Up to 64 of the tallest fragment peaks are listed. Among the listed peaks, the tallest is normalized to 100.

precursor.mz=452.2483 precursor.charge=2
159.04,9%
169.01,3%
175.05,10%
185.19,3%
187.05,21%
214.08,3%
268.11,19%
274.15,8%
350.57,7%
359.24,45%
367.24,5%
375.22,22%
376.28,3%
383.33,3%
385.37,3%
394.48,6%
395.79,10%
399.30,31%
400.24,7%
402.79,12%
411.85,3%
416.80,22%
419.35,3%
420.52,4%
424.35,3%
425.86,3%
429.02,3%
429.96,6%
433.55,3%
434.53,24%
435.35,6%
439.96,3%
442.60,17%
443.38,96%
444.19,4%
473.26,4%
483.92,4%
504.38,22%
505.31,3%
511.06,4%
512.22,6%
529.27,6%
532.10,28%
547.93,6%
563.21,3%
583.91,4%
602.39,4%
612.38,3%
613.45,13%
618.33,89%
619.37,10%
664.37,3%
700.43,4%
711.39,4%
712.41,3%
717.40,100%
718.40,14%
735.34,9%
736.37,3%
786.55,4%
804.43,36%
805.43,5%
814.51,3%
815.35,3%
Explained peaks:
159.04 a2
169.01 b2-H2O
175.05 y1
187.05 b2
268.11 b3-H2O
274.15 y2
359.24 y6^2
375.22 y3
376.28 y3+i
400.24 b4
402.79 y7^2
443.38 precursor-H2O^2
504.38 y4
505.31 y4+i
512.22 b5-NH3
529.27 b5
612.38 b6-H2O
618.33 y5
619.37 y5+i
700.43 y6-NH3
711.39 b7-H2O
717.40 y6
718.40 y6+i
804.43 y7
805.43 y7+i
Likeliest peptide: VSVNETVR
Match probability: 99%
Modified residues: none; Precursor error: -0.1 ppm; Bond coverage: 7 of 7; Order not fixed by the main ion series: none

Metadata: Recorded for this sample: run type: fraction series; organism: Methanosaeta and Candidatus Velamenicoccus archaeovorus (enrichment culture); material: cells; medium: methanogenic medium with limonene as carbon source; fraction: gel slice 10. Digestion enzyme: trypsin. The spectra come from LTQ Orbitrap Velos, and fragmentation was by CID. Fragment masses are of low resolution, good to about 0.5 m/z.